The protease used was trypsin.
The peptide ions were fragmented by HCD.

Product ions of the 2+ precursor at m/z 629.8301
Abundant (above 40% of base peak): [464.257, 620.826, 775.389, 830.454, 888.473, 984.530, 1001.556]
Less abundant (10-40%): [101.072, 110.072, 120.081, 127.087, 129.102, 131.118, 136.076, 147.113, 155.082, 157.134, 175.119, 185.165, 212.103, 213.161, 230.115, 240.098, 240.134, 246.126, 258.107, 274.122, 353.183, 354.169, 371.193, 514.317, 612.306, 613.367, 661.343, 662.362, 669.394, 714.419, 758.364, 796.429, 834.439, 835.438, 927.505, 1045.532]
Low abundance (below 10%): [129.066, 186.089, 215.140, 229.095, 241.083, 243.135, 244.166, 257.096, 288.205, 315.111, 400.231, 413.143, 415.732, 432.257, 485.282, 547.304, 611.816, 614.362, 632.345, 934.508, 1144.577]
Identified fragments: y1 (175.119), y2 (288.205), y4 (547.304), y5 (661.343), y6 (775.389), y7 (888.473), y8 (1001.556), b2 (258.107), b3 (371.193), y6-NH3 (758.364), y8-NH3 (984.530), b2-H2O (240.098), b2-NH3 (241.083), b3-H2O (353.183), b3-NH3 (354.169), a1 (101.072), a2 (230.115), precursor-H2O^2 (620.826), int(EL-CO) (215.140), int(NN) (229.095), int(EL) (243.135)
Proposed sequence: QELLNNQMLR
Confidence in the match: confident
Elemental formula: C52H91N17O17S
Share of listed intensity explained: 47%
Cleavages seen: 7 of 9
Stretches of unproven order: Q1-E2, Q7-M8